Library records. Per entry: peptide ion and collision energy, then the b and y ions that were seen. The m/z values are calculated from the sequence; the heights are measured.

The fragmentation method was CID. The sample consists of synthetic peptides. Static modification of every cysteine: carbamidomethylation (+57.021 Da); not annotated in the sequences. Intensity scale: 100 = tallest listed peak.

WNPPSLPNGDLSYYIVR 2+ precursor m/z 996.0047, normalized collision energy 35
695.351   2 [b6]
845.944   100 [y15^2+]
902.965   1 [y16^2+]
913.514   1 [y7]
1296.658   11 [y11]
1593.827   2 [y14]
1690.880   1 [y15]

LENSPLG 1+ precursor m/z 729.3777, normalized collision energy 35
243.134   8 [b2]
286.176   100 [y3]
357.177   4 [b3]
373.208   25 [y4]
444.209   72 [b4]
487.251   25 [y5]
541.262   23 [b5]
616.294   2 [y6]
654.346   67 [b6]

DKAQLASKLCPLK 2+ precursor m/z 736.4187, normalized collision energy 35
244.129   5 [b2]
260.197   3 [y2]
314.177   2 [b6^2+]
315.166   8 [b3]
357.250   20 [y3]
379.733   1 [y6^2+]
421.740   2 [b8^2+]
423.249   2 [y7^2+]
443.225   3 [b4]
458.768   8 [y8^2+]
478.282   3 [b9^2+]
515.310   6 [y9^2+]
517.280   15 [y4]
556.309   7 [b5]
558.298   9 [b10^2+]
579.339   12 [y10^2+]
614.858   28 [y11^2+]
627.346   10 [b6]
630.364   16 [y5]
663.366   19 [b12^2+]
678.905   100 [y12^2+]
714.378   24 [b7]
758.459   10 [y6]
842.473   12 [b8]
845.491   35 [y7]
916.528   49 [y8]
955.557   10 [b9]
1029.613   30 [y9]
1115.588   25 [b10]
1157.671   15 [y10]
1212.641   3 [b11]
1228.708   13 [y11]
1325.725   6 [b12]

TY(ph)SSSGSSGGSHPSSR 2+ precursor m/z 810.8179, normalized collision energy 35
345.085   9 [b2]
349.183   4 [y3]
432.117   5 [b3]
446.236   100 [y4]
508.231   2 [y11^2+]
519.149   3 [b4]
551.747   5 [y12^2+]
583.295   15 [y5]
588.204   6 [b12^2+]
595.263   1 [y13^2+]
606.181   4 [b5]
638.779   16 [y14^2+]
670.327   8 [y6]
680.246   3 [b14^2+]
727.348   11 [y7]
784.370   35 [y8]
871.402   19 [y9]
951.309   1 [b10]
958.434   18 [y10]
1015.455   24 [y11]
1102.487   15 [y12]
1175.400   53 [b12]
1189.519   10 [y13]
1272.453   2 [b13]
1276.551   11 [y14]
1359.485   2 [b14]